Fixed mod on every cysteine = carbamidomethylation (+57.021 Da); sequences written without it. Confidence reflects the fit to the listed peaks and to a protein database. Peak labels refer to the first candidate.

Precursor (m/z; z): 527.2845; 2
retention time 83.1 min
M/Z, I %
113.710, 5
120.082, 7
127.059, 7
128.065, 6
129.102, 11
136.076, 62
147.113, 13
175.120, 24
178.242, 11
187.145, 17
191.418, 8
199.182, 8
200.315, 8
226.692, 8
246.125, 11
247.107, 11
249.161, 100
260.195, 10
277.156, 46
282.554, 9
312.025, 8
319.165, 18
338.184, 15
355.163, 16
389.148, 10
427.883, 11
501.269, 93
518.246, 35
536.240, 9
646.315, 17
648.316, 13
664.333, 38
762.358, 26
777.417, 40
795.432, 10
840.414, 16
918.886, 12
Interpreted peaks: {"129.102": "y1-H2O", "136.076": "imm(Y)", "147.113": "y1", "249.161": "a2", "277.156": "b2", "355.163": "internal PEQ", "501.269": "y4", "646.315": "y5-H2O", "664.333": "y5", "777.417": "y6"}
Possible identities:
1) YLIYPEQK - confident
Molecular formula: C51H76N10O14
Precursor mass error: +0.2 ppm
Intensity explained: 56%
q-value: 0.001

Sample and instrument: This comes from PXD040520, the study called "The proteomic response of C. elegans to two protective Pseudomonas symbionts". The sample derives from Caenorhabditis elegans. Experimental condition: material: whole body; genotype: wild type; treatment: Pseudomonas lurida MYb11; time: 12 h post L4 (young adult); medium: peptone-free medium plates. Digested with trypsin. The spectra come from Orbitrap Fusion Lumos, and fragmentation was by HCD.